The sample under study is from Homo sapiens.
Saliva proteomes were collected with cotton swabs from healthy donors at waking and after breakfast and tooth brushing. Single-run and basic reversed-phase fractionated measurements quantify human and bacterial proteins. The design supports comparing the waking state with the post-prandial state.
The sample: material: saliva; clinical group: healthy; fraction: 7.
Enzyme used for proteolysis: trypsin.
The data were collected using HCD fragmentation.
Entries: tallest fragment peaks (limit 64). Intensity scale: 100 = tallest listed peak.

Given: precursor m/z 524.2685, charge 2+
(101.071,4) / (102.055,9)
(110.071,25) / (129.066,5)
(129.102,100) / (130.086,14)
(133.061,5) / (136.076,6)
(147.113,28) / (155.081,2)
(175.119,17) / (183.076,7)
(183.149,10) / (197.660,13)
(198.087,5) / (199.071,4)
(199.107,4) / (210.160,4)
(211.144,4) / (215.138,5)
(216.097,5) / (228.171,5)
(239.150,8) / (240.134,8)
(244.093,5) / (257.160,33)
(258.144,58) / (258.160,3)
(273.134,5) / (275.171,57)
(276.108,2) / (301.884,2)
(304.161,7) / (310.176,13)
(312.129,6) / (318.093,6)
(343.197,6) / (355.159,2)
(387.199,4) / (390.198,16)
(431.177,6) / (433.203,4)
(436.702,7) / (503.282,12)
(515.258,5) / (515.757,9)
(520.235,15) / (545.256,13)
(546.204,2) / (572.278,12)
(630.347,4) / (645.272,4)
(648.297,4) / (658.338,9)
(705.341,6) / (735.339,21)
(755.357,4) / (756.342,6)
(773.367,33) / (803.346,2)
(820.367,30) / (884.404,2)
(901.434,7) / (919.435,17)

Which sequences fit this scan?
KVDSDLN[Deamidated]QK [confident, 99%]

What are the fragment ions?
ion	m/z
immonium Q	101.071
y1-H2O	129.102
y1-NH3	130.086
y1	147.113
b2-H2O	210.160
b2-NH3	211.144
internal-N[Deamidated]Q-CO	216.097
b2	228.171
internal-N[Deamidated]Q	244.093
y2-H2O	257.160
y2-NH3	258.144
b5 2+	273.134
y2	275.171
internal-DSD	318.093
b3	343.197
y3	390.198
internal-DSDL	431.177
y4	503.282
prec-H2O 2+	515.258
prec-NH3 2+	515.757
b5	545.256
a6	630.347
b6	658.338
y6	705.341
b7-H2O	755.357
b7-NH3	756.342
b7	773.367
y7-NH3	803.346
y7	820.367
b8-NH3	884.404
b8	901.434
y8	919.435

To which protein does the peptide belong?
Periplakin (PPL, O60437), residues 338 to 346.

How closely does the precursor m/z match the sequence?
Theoretical m/z = 524.2695, thus error = -1.9 ppm.